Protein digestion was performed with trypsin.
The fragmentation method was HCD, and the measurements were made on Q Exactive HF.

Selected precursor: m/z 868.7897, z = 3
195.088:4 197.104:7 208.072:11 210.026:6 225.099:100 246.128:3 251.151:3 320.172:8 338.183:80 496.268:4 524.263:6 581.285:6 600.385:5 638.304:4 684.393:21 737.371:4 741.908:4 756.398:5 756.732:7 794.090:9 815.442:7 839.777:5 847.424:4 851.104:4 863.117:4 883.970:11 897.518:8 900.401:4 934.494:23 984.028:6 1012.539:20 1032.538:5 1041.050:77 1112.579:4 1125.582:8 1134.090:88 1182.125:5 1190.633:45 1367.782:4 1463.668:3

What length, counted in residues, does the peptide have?
Its length is 24 residues.

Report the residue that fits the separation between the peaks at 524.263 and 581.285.
The gap comes to 57.022. The residue that fits is glycine (G), residue mass 57.021.

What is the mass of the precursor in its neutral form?
Take the m/z, subtract 1.00728, multiply what remains by 3, and you get 2603.347 Da.

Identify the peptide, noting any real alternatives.
1. SHLWGGVTHFDVTGGRPAELIAQR 99%

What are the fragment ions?
225.099  b2
1134.090  y21^2
338.183  b3
1041.050  y20^2
1190.633  y22^2
934.494  y17^2
684.393  y13^2
1012.539  y19^2
883.970  y16^2
794.090  y22^3
897.518  y8
1125.582  y21-NH3^2
320.172  b3-H2O
815.442  y15^2
756.732  y21^3+i
197.104  a2
524.263  b4
984.028  y18^2
581.285  b5
1032.538  y20-NH3^2
600.385  y5
1182.125  y22-NH3^2
756.398  y21^3
839.777  y23^3
1367.782  y13
496.268  a4
863.117  precursor-NH3^3
638.304  b6
737.371  b7
741.908  y14^2
251.151  internal HL